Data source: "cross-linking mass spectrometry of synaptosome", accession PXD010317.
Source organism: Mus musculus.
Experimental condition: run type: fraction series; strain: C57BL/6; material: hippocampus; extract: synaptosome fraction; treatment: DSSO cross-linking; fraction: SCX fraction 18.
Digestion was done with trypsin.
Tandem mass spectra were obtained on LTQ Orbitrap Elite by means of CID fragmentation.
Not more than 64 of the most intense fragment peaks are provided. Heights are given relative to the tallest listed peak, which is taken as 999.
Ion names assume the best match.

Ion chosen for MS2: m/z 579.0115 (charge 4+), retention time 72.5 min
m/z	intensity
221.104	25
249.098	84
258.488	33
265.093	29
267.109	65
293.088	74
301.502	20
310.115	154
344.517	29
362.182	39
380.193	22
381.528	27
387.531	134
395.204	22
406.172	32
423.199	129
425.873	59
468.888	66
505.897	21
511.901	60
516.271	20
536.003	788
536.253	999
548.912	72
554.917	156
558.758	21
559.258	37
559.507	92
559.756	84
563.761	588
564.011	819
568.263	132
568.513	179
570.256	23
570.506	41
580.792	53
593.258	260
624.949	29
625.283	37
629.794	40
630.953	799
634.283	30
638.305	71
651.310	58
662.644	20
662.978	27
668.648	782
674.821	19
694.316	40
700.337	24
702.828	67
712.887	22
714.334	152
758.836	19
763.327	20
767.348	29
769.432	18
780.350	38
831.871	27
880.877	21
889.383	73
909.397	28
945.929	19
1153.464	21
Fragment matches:
  258.488 y6^3
  301.502 y7^3
  516.271 y8^2
  344.517 y8^3
  580.792 y9^2
  387.531 y9^3
  638.305 y10^2
  425.873 y10^3
  702.828 y11^2
  468.888 y11^3
  767.348 y12^2
  511.901 y12^3
  831.871 y13^2
  554.917 y13^3
  889.383 y14^2
  593.258 y14^3
  945.929 y15^2
  630.953 y15^3
  668.648 y16^3
  714.334 y17^3
  536.003 y17^4
  310.115 b2
  423.199 b3
  651.310 b5
  780.350 b6
  909.397 b7
  1153.464 b9
  629.794 y10-NH3^2
  694.316 y11-NH3^2
  758.836 y12-NH3^2
  880.877 y14-NH3^2
  395.204 a3
  536.253 y17^4 M+1
Peptide: (+43.01)-EHLLDEEEDEEEARRQSR
Probability: 70%
Close rivals: anything else, probability 30%
Neutral mass: 2312.017 Da